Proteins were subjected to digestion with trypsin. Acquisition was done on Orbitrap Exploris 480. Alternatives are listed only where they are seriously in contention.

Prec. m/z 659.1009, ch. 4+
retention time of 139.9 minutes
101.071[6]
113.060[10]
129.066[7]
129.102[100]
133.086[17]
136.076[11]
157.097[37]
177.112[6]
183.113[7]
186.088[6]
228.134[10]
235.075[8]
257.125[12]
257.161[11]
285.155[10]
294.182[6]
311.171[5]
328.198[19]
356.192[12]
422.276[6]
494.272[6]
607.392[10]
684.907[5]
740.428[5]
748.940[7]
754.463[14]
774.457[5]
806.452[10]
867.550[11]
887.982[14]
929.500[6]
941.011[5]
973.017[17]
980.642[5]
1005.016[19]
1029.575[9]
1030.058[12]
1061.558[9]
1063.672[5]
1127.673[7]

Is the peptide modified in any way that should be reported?
Yes, this peptide has oxidation on M10 and oxidation on M16.

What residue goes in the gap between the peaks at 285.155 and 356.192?
The gap amounts to 71.037; the matching residue is alanine (A) at residue mass 71.037.

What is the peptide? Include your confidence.
GVAGAGVISM(ox)YDQLQM(ox)ILFGKKFK
Estimated confidence: 99%

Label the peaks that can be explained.
- Imm-Q, 101.071
- int. AG, 129.066
- a2, 129.102
- Imm-Y, 136.076
- b2, 157.097
- int. GAG, 186.088
- b3, 228.134
- int. SM(ox), 235.075
- int. AGAG, 257.125
- a4, 257.161
- b4, 285.155
- y2, 294.182
- a5, 328.198
- b5, 356.192
- y3, 422.276
- b7-H2O, 494.272
- y5, 607.392
- y11(2+), 684.907
- y12-NH3(2+), 740.428
- y12(2+), 748.940
- y6, 754.463
- y13-CH4SO(2+), 774.457
- y13(2+), 806.452
- y7, 867.550
- y14(2+), 887.982
- y16-CH4SO(2+), 973.017
- y16(2+), 1005.016
- y17(2+), 1061.558
- y9-CH4SO, 1063.672
- y9, 1127.673